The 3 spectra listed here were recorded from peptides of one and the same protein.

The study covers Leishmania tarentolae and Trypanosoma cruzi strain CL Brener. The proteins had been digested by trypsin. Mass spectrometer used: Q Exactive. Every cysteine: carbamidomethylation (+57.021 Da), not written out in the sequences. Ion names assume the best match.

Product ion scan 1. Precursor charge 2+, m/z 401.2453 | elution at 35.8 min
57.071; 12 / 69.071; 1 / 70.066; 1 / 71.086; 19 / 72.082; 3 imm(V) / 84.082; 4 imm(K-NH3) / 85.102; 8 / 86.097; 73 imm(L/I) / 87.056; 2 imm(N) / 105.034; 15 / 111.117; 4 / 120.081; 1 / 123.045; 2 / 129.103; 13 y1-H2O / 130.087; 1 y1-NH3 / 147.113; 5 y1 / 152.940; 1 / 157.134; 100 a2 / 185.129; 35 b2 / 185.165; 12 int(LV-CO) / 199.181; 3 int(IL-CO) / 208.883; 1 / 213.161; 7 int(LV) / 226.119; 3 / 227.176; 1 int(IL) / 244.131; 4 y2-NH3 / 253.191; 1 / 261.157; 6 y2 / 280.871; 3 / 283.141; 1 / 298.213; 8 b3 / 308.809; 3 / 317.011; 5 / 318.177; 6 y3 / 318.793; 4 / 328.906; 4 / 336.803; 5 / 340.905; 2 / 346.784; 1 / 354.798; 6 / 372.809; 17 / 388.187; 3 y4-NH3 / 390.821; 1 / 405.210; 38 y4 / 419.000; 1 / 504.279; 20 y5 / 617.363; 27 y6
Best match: AILVSGNK
Assignment confidence: 99%
Not ruled out: none

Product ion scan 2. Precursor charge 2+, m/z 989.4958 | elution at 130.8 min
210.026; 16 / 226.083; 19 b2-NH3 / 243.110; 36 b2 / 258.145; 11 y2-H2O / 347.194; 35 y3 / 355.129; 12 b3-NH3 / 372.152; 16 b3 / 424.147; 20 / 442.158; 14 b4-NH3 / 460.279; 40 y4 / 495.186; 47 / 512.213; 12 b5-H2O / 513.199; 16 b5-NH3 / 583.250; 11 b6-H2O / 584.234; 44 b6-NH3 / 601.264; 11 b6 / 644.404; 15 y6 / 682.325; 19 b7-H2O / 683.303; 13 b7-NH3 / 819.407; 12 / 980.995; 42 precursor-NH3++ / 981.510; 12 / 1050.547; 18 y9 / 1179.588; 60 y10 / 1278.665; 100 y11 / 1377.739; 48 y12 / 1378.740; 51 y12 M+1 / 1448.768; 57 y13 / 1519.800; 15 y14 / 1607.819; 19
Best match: QNESAAVVENYEAILAEK
Assignment confidence: 99%
Not ruled out: none

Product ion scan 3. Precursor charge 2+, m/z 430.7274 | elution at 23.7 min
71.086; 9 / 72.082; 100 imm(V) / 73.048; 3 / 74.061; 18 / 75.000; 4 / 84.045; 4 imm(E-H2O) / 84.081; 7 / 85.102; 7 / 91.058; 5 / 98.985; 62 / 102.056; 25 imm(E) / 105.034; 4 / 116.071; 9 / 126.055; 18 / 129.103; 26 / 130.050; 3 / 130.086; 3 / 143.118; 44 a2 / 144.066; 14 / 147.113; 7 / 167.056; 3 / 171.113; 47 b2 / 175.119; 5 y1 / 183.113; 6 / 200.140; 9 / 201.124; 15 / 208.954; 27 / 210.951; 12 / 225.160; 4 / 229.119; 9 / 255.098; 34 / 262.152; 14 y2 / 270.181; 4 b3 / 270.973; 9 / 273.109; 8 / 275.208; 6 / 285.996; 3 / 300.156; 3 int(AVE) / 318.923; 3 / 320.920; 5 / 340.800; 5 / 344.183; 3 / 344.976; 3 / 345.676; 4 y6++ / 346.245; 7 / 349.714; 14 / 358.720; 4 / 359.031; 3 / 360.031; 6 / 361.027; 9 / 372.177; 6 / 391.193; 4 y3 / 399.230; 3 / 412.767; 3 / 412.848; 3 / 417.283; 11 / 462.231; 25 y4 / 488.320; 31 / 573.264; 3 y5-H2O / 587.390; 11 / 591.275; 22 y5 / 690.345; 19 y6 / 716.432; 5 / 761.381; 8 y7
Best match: VAVEAESR
Assignment confidence: 99%
Not ruled out: none

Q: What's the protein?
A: JAB1/MPN/MOV34 metalloenzyme domain-containing protein (Tc00.1047053510089.200, Q4DQZ2, Trypanosoma cruzi).

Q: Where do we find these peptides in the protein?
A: VAVEAESR (199-206), AILVSGNK (245-252), QNESAAVVENYEAILAEK (258-275).

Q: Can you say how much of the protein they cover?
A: 10% of the sequence (34 out of 345 residues).